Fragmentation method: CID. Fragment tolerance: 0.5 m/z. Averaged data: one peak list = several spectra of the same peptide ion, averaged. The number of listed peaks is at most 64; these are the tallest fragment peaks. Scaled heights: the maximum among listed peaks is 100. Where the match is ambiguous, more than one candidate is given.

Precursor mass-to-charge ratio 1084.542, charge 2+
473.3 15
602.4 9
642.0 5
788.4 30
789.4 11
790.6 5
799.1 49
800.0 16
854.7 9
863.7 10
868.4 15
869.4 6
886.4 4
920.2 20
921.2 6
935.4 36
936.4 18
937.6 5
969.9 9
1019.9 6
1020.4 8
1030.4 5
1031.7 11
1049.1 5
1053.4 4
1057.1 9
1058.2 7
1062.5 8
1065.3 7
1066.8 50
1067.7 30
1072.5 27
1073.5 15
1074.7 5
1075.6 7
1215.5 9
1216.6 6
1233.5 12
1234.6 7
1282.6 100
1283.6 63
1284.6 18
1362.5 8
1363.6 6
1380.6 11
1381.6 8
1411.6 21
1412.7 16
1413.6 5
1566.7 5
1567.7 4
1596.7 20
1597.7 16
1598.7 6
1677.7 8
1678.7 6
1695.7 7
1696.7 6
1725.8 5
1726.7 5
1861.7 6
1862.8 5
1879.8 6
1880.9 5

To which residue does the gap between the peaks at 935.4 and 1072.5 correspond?
Observed 137.1, residue mass 137.1, matched to histidine (H).

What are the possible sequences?
ETVLEGQEPLHFWEALGGR
Confidence in the match: firm, 99%

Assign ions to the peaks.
{"y5": 473.3, "y6": 602.4, "y11^2": 642.0, "y7": 788.4, "y7 isotope": 789.4, "y14^2": 799.1, "y15^2": 863.7, "b8-18": 868.4, "b8": 886.4, "y16^2": 920.2, "y8": 935.4, "y8 isotope": 936.4, "y17^2": 969.9, "y18^2": 1019.9, "y9": 1072.5, "y9 isotope": 1073.5, "prec-18^2": 1075.6, "b11-18": 1215.5, "b11": 1233.5, "b11 isotope": 1234.6, "y11": 1282.6, "y11 isotope": 1283.6, "b12-18": 1362.5, "b12": 1380.6, "b12 isotope": 1381.6, "y12": 1411.6, "y12 isotope": 1412.7, "b13": 1566.7, "b13 isotope": 1567.7, "y14": 1596.7, "y14 isotope": 1597.7, "b14-18": 1677.7, "b14": 1695.7, "b14 isotope": 1696.7, "y15": 1725.8, "y15 isotope": 1726.7, "b16-18": 1861.7, "b16": 1879.8, "b16 isotope": 1880.9}